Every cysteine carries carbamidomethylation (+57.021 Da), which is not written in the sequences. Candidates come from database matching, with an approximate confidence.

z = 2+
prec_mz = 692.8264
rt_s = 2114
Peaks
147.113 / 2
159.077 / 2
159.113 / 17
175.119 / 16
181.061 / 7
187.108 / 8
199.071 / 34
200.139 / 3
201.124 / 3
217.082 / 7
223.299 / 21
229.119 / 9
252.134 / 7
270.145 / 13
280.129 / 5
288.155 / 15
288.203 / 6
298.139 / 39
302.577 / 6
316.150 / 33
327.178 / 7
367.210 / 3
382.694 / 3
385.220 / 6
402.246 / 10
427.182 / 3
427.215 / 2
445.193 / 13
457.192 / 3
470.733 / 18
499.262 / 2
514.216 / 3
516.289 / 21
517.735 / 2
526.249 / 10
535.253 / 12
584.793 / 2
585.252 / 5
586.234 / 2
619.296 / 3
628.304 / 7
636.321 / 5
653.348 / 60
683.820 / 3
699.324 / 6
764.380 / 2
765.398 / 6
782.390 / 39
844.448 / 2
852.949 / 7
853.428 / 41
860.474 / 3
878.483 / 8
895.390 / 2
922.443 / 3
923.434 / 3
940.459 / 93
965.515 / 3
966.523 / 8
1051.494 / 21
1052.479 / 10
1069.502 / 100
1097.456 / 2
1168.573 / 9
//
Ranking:
* (ac)-SSVESAEHNNIR (0.99)
Modified residues: acetylation on the N-terminus; Molecular formula: C55H89N19O23; Monoisotopic mass: 1383.6379 Da; Precursor error: +0.3 ppm; Protein: Mitogen-activated protein kinase (KK1_021418, A0A151UCT4); Location: 2-13; Protein's organism: Cajanus cajan; Measured neutral mass: 1383.638 Da
Ions assigned:
int(SA) 159.077
int(SV-CO) 159.113
y1 175.119
int(SV) 187.108
b2-H2O 199.071
int(VE-CO) 201.124
b2 217.082
int(VE) 229.119
a3 288.155
y2 288.203
b3-H2O 298.139
b3 316.150
y6-H2O 2+ 382.694
y3-NH3 385.220
y3 402.246
b4-H2O 427.182
y7 2+ 427.215
b4 445.193
y8 2+ 470.733
y4-NH3 499.262
b5-H2O 514.216
y4 516.289
y9-H2O 2+ 526.249
y9 2+ 535.253
y10 2+ 584.793
b6-H2O 585.252
y11-H2O 2+ 619.296
y11 2+ 628.304
y5-NH3 636.321
y5 653.348
prec-H2O 2+ 683.820
y6-H2O 764.380
y6 782.390
y7 853.428
y8-H2O 922.443
y8-NH3 923.434
y8 940.459
y9-H2O 1051.494
y9-NH3 1052.479
y9 1069.502
b10 1097.456
y10 1168.573

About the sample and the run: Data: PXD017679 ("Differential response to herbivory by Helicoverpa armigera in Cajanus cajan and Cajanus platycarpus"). The sample under study is from Cajanus cajan. Conditions of this sample: material: leaf. The proteins underwent trypsin digestion. The data come from Q Exactive HF.